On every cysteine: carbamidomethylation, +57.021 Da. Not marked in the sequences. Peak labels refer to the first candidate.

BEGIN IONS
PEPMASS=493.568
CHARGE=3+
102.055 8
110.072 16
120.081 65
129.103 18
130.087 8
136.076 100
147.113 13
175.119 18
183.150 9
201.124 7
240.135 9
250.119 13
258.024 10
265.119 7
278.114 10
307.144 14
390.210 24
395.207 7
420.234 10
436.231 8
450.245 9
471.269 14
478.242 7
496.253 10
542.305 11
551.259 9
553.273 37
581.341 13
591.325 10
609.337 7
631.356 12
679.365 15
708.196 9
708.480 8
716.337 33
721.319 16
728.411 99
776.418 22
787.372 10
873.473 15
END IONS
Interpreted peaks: Y immonium at 136.076, y1 at 175.119, a2 at 250.119, b2 at 278.114, y3 at 390.210, y4 at 553.273, y5 at 716.337, y6 at 787.372
Call: NYSVDIAYYSQR (confidence 99%)
Modified residues: none
Chemical formula: C66H95N17O22
Matched intensity: 33%
Neutral mass: 1477.682 Da
Order not fixed by the main ion series: N1-Y2, S3-I6, S10-Q11

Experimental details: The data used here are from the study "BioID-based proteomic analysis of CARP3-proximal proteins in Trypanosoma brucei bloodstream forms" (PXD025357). The sample was prepared from Trypanosoma brucei. Conditions of this sample: material: cells; time: bloodstream form. Cleavage enzyme: trypsin. Source instrument: Q Exactive. Where isotope peaks gave a fragment's charge, it was converted to its singly charged m/z.